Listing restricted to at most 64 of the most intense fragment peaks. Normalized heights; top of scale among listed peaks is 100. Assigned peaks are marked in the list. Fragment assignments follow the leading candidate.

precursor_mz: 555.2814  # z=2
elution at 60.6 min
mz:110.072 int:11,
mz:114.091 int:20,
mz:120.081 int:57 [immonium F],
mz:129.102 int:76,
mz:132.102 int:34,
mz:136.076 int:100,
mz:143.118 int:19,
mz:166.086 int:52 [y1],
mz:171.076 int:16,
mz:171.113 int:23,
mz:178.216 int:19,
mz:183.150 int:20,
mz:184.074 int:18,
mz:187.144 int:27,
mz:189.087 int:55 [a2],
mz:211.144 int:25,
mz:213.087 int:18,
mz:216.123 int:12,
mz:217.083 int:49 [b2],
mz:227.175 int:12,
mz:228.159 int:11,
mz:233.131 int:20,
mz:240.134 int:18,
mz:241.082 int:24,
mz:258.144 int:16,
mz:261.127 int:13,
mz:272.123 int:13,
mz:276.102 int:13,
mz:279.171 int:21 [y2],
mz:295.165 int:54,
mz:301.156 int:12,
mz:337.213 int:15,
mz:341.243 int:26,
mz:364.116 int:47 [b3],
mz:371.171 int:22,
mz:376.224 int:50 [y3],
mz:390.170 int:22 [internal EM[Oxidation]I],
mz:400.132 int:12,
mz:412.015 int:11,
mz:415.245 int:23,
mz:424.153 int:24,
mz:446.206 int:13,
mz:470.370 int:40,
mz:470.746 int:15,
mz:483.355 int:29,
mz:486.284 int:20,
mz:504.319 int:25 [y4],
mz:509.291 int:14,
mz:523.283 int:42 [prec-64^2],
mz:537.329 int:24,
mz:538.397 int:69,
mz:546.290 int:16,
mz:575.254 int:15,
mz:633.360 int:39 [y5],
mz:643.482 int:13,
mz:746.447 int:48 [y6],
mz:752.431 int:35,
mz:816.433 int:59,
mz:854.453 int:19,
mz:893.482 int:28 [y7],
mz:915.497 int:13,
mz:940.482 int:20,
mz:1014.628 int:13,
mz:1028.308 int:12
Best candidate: SEM[Oxidation]IEKPLF
Reliability: firm
Mods: oxidation on M3; Theoretical neutral mass: 1108.5474 Da; Matched intensity: 31%; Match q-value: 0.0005; Organism: Homo sapiens; Precursor neutral mass: 1108.548 Da; Residues whose order the peaks leave open: S1-E2

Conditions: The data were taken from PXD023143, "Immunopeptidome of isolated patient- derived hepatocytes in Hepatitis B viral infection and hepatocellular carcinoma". Taxonomy: Homo sapiens. Recorded for this sample: extract: HLA-I bound peptides (immunoprecipitation). Data were acquired on peptides that had not been treated with a protease. Measured on Orbitrap Fusion Lumos (HCD).